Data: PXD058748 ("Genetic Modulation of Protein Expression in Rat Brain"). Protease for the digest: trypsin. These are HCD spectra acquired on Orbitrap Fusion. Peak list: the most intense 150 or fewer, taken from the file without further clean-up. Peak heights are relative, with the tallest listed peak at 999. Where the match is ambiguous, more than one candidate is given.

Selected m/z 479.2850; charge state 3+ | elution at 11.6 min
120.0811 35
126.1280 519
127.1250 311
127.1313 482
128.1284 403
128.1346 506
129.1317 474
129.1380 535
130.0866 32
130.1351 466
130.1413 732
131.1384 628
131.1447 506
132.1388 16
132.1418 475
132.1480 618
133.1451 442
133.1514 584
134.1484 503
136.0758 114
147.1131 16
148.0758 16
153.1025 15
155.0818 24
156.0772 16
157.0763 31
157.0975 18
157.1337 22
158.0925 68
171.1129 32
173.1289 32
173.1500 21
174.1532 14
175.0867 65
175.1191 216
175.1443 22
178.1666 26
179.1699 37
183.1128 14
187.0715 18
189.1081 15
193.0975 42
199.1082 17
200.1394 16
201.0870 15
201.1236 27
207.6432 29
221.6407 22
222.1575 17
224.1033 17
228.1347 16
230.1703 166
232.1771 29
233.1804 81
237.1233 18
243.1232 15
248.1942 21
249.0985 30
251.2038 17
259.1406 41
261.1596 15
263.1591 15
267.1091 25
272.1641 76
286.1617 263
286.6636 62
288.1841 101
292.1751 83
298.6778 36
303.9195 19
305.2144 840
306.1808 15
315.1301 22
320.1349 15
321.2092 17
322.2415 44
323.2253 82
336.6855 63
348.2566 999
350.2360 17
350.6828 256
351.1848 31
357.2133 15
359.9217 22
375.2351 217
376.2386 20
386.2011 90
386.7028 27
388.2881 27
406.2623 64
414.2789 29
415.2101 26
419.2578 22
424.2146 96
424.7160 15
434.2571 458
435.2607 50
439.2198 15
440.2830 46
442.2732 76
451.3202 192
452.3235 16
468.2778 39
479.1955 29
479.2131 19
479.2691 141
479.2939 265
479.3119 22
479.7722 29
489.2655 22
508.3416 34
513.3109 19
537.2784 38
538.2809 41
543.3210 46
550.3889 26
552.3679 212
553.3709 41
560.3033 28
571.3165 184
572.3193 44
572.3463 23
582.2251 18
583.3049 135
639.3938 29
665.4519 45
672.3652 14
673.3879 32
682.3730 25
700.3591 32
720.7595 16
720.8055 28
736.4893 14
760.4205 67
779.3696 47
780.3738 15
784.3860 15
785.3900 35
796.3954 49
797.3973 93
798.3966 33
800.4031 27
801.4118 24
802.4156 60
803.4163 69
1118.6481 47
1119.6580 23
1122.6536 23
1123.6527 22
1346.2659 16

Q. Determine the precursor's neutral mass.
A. The m/z less the proton mass (1.00728), all multiplied by 3, is 1434.833 Da.

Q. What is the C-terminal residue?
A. K, that is, lysine.

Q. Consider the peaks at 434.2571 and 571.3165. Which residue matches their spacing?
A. The two peaks differ by 137.0594; this matches histidine (H), residue mass 137.0589.

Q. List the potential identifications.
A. [+304.2071]-EHEAITK[+304.2071]
Est. probability: 98%
Competing matches: n/a

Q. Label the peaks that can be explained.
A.
ion	m/z
y1	451.3202
y2	552.3679
y3	665.4519
y4	736.4893
b1	434.2571
b2	571.3165
b2 2+	286.1617
b3	700.3591
b3 2+	350.6828
b4 2+	386.2011
a1	406.2623
a2	543.3210
a3	672.3652
whole tag	305.2144
reporter ion	126.1280
reporter ion	127.1250
reporter ion	127.1313
reporter ion	128.1284
reporter ion	128.1346
reporter ion	129.1317
reporter ion	129.1380
reporter ion	130.1351
reporter ion	130.1413
reporter ion	131.1384
reporter ion	131.1447
reporter ion	132.1388
reporter ion	132.1418
reporter ion	132.1480
reporter ion	133.1451
reporter ion	133.1514
reporter ion	134.1484
b2 2+ isotope	286.6636
b3 2+ isotope	351.1848
b4 2+ isotope	386.7028
b1 isotope	435.2607
y1 isotope	452.3235
y2 isotope	553.3709
b2 isotope	572.3193

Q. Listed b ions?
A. b1, b2, b3 and b4.

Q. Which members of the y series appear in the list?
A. y1, y2, y3 and y4.